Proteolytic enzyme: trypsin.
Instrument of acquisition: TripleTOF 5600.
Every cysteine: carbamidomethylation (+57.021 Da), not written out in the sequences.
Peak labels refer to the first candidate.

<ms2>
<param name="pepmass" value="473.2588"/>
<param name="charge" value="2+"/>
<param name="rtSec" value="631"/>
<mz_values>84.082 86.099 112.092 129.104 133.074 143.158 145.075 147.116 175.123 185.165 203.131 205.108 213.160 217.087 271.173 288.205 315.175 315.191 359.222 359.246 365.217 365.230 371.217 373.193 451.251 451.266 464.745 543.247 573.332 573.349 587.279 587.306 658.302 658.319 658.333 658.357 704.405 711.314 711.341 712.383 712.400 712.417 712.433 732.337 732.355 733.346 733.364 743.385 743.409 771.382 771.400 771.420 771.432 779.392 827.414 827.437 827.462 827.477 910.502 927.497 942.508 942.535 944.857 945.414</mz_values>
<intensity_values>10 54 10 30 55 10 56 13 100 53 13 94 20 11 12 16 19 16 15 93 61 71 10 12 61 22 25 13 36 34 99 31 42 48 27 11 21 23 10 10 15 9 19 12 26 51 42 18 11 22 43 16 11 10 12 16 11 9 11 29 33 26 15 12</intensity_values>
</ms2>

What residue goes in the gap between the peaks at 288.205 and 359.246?
The gap comes to 71.041. The residue that fits is alanine (A), residue mass 71.037.

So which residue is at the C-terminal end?
It is arginine (R).

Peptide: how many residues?
8 residues in total.

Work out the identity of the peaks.
86.099	L/I immonium
271.173	y2-NH3
288.205	y2
359.246	y3
365.217	y6(2+)
464.745	precursor-NH3(2+)
573.332	y5
587.279	b5
658.319	b6
712.417	y6-NH3
743.409	a7
771.400	b7
827.437	y7-NH3

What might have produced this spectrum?
TDRVDALR
Conf.: 99%

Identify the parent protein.
S-adenosylmethionine synthase (metK, A0ABN8V6U5), residues 390 to 397.

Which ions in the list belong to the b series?
b5, b6 and b7.